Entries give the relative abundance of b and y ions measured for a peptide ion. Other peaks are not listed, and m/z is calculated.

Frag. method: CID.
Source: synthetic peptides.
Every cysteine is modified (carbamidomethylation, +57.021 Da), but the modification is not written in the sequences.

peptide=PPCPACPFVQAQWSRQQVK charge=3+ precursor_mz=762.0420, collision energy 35
[246.181:0.02] (y2)
[355.143:0.05] (b3)
[374.240:0.01] (y3)
[466.259:0.02] (y7^2+)
[502.298:0.01] (y4)
[523.233:0.03] (b5)
[530.288:0.02] (y8^2+)
[565.807:0.03] (y9^2+)
[629.836:0.04] (y10^2+)
[658.399:0.04] (y5)
[679.370:0.05] (y11^2+)
[683.264:0.17] (b6)
[745.432:0.12] (y6)
[752.905:0.25] (y12^2+)
[780.317:0.02] (b7)
[801.431:0.25] (y13^2+)
[881.446:0.12] (y14^2+)
[891.914:0.10] (b15^2+)
[916.965:0.10] (y15^2+)
[927.385:0.12] (b8)
[931.511:0.10] (y7)
[955.943:0.10] (b16^2+)
[965.491:1.00] (y16^2+)
[1019.972:0.23] (b17^2+)
[1026.454:0.14] (b9)
[1045.507:0.17] (y17^2+)
[1059.569:0.06] (y8)
[1069.507:0.27] (b18^2+)
[1094.033:0.12] (y18^2+)
[1130.607:0.05] (y9)
[1154.512:0.03] (b10)
[1225.549:0.02] (b11)
[1258.665:0.04] (y10)
[1353.608:0.01] (b12)
[1357.734:0.01] (y11)

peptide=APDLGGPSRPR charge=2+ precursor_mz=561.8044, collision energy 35
[272.172:0.05] (y2)
[284.124:0.05] (b3)
[306.682:0.02] (y5^2+)
[335.193:0.02] (y6^2+)
[363.704:0.03] (y7^2+)
[397.208:0.01] (b4)
[420.246:1.00] (y8^2+)
[477.759:0.27] (y9^2+)
[526.286:0.04] (y10^2+)
[612.358:0.02] (y5)
[669.379:0.02] (y6)
[726.401:0.04] (y7)
[851.437:0.06] (b9)
[954.512:0.01] (y9)

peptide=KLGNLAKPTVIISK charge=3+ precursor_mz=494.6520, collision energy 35
[147.113:0.01] (y1)
[234.145:0.08] (y2)
[242.186:0.01] (b2)
[280.194:0.02] (y5^2+)
[299.208:0.01] (b3)
[347.229:0.04] (y3)
[379.245:0.84] (y7^2+)
[411.763:0.04] (b8^2+)
[413.251:0.02] (b4)
[443.292:0.10] (y8^2+)
[460.313:0.05] (y4)
[462.287:0.01] (b9^2+)
[478.811:0.02] (y9^2+)
[526.335:0.06] (b5)
[535.353:0.02] (y10^2+)
[559.381:0.11] (y5)
[568.364:0.05] (b11^2+)
[592.374:0.03] (y11^2+)
[597.372:0.35] (b6)
[620.885:0.40] (y12^2+)
[624.906:0.05] (b12^2+)
[660.429:0.10] (y6)
[668.422:0.08] (b13^2+)
[677.427:1.00] (y13^2+)
[725.467:0.27] (b7)
[757.482:0.75] (y7)
[885.577:0.05] (y8)
[956.614:0.02] (y9)

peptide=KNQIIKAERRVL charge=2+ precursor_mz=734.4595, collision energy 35
[243.145:0.07] (b2)
[372.230:0.02] (y6^2+)
[387.271:0.13] (y3)
[484.288:0.06] (b4)
[492.819:0.04] (y8^2+)
[541.327:0.04] (b9^2+)
[543.373:1.00] (y4)
[597.372:0.11] (b5)
[613.391:0.19] (y10^2+)
[619.378:0.46] (b10^2+)
[668.912:0.20] (b11^2+)
[670.412:0.48] (y11^2+)
[672.415:0.04] (y5)
[725.467:0.43] (b6)
[743.452:0.04] (y6)
[796.504:0.02] (b7)
[871.547:0.06] (y7)
[925.547:0.72] (b8)
[984.631:0.09] (y8)
[1081.648:0.11] (b9)
[1097.715:0.04] (y9)

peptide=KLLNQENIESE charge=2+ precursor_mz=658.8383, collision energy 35
[235.092:0.37] (y2)
[242.186:0.01] (b2)
[355.270:0.12] (b3)
[364.135:0.15] (y3)
[469.313:0.07] (b4)
[477.219:0.12] (y4)
[541.796:0.12] (b9^2+)
[585.312:0.50] (b10^2+)
[591.262:0.16] (y5)
[597.372:0.10] (b5)
[720.305:0.06] (y6)
[726.414:0.34] (b6)
[840.457:0.25] (b7)
[848.363:0.06] (y7)
[953.541:0.74] (b8)
[962.406:0.15] (y8)
[1075.490:0.04] (y9)
[1082.584:1.00] (b9)
[1169.616:0.10] (b10)

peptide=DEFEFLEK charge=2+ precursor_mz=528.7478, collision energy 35
[245.077:0.38] (b2)
[276.155:0.05] (y2)
[389.239:0.05] (y3)
[392.145:0.07] (b3)
[406.713:0.05] (y6^2+)
[521.188:0.06] (b4)
[536.308:0.12] (y4)
[665.350:0.25] (y5)
[668.256:0.01] (b5)
[781.340:0.05] (b6)
[812.419:1.00] (y6)
[910.383:0.06] (b7)

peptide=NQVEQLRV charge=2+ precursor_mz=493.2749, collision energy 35
[243.109:0.50] (b2)
[274.187:0.20] (y2)
[342.177:0.32] (b3)
[387.271:0.12] (y3)
[434.735:0.76] (b7^2+)
[436.253:0.09] (y7^2+)
[471.220:0.09] (b4)
[515.330:0.18] (y4)
[599.278:0.04] (b5)
[644.373:0.67] (y5)
[712.362:0.08] (b6)
[743.441:1.00] (y6)

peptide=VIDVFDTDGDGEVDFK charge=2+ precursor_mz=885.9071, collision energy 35
[294.181:0.10] (y2)
[328.187:0.17] (b3)
[409.208:0.19] (y3)
[427.255:0.13] (b4)
[508.277:0.18] (y4)
[541.735:0.01] (y10^2+)
[574.324:0.14] (b5)
[637.319:0.05] (y5)
[672.783:0.08] (y12^2+)
[689.350:0.12] (b6)
[694.341:0.22] (y6)
[722.317:0.04] (y13^2+)
[779.831:0.80] (y14^2+)
[790.398:0.14] (b7)
[809.368:0.08] (y7)
[836.373:0.05] (y15^2+)
[866.389:0.34] (y8)
[905.425:0.11] (b8)
[962.447:0.03] (b9)
[981.416:0.34] (y9)
[1077.474:0.12] (b10)
[1082.464:0.37] (y10)
[1134.495:0.03] (b11)
[1197.491:0.73] (y11)
[1263.538:0.18] (b12)
[1344.559:1.00] (y12)
[1362.606:0.22] (b13)
[1443.627:0.14] (y13)
[1477.633:0.17] (b14)
[1558.654:0.27] (y14)
[1624.701:0.10] (b15)

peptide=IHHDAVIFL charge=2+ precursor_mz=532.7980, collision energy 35
[279.170:0.32] (y2)
[392.254:0.05] (y3)
[393.716:0.08] (b7^2+)
[467.251:1.00] (b8^2+)
[476.256:0.02] (y8^2+)
[574.273:0.02] (b5)
[673.342:0.16] (b6)
[786.426:0.51] (b7)
[933.494:0.05] (b8)

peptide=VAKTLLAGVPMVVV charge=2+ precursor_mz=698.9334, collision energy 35
[217.155:0.04] (y2)
[316.223:0.01] (y3)
[400.255:0.02] (b4)
[427.279:0.15] (b9^2+)
[513.340:0.05] (b5)
[541.326:0.05] (b11^2+)
[544.316:0.86] (y5)
[590.860:0.34] (b12^2+)
[613.881:0.02] (y12^2+)
[626.424:0.42] (b6)
[640.394:0.46] (b13^2+)
[643.385:0.07] (y6)
[649.399:0.03] (y13^2+)
[754.482:0.13] (b8)
[771.443:0.12] (y8)
[853.551:1.00] (b9)
[884.527:0.04] (y9)
[950.603:0.01] (b10)
[1081.644:0.07] (b11)
[1098.659:0.04] (y11)
[1180.712:0.24] (b12)

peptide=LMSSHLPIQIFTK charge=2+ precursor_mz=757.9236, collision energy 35
[245.132:0.01] (b2)
[248.160:0.02] (y2)
[383.699:0.03] (b7^2+)
[395.229:0.10] (y3)
[419.196:0.03] (b4)
[480.300:0.02] (y8^2+)
[504.271:0.03] (b9^2+)
[508.313:0.05] (y4)
[548.829:0.09] (y9^2+)
[556.255:0.12] (b5)
[560.813:0.03] (b10^2+)
[592.345:0.07] (y10^2+)
[634.347:0.03] (b11^2+)
[636.372:0.26] (y5)
[669.339:0.51] (b6)
[684.871:0.03] (b12^2+)
[701.382:0.11] (y12^2+)
[749.456:0.26] (y6)
[846.508:1.00] (y7)
[879.476:0.04] (b8)
[959.592:0.32] (y8)
[1007.534:0.08] (b9)
[1096.651:0.10] (y9)
[1120.618:0.15] (b10)
[1183.683:0.02] (y10)
[1267.687:0.08] (b11)
[1270.715:0.07] (y11)
[1368.734:0.17] (b12)

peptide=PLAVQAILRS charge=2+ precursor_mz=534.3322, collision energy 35
[262.151:0.03] (y2)
[375.235:0.03] (y3)
[481.811:1.00] (b9^2+)
[488.319:0.05] (y4)
[509.308:0.05] (b5)
[559.356:0.06] (y5)
[580.345:0.04] (b6)
[693.429:0.04] (b7)
[806.513:0.05] (b8)

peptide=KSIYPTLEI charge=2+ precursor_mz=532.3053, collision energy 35
[261.145:0.11] (y2)
[329.218:0.10] (b3)
[374.229:0.04] (y3)
[402.237:0.03] (b7^2+)
[466.758:0.75] (b8^2+)
[475.276:0.03] (y4)
[492.282:0.76] (b4)
[572.329:0.66] (y5)
[589.334:0.03] (b5)
[690.382:0.10] (b6)
[735.392:0.14] (y6)
[803.466:0.51] (b7)
[932.509:1.00] (b8)